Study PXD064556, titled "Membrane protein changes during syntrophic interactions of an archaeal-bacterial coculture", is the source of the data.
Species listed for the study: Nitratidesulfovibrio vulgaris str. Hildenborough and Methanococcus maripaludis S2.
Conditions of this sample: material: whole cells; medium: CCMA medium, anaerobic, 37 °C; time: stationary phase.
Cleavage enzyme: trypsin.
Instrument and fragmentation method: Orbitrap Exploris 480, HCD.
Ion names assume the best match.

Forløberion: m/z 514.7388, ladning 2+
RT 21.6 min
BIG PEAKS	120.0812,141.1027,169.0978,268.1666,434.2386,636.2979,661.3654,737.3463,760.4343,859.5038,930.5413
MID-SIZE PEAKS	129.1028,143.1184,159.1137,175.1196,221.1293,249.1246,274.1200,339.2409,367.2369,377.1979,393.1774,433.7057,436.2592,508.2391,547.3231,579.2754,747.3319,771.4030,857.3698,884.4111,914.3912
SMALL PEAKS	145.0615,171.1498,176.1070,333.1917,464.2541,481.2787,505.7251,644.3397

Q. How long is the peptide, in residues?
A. Length: 10 residues.

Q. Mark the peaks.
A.
175.1196	y1 +R
377.1979	y3 +AM
508.2391	y4 +M
579.2754	y5 +A
636.2979	y6 +G
737.3463	y7 +T
884.4111	y8 +F
145.0615	b2 +GS
393.1774	b4 +FT
433.7057	y8-H2O^2+
274.1200	b3-H2O
120.0812	immonium F

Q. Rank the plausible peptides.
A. GSFTGAMAMR
Confidence: 0.99
Lower-ranked matches: none close

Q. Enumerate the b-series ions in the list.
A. b2 and b4.

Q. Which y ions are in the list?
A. y1, y3, y4, y5, y6, y7 and y8.

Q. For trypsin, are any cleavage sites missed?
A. Zero missed sites.

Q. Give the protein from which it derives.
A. Sigma-54 dependent transcriptional regulator/response regulator (DVU_3220, Q725H6, Nitratidesulfovibrio vulgaris), residues 220 to 229.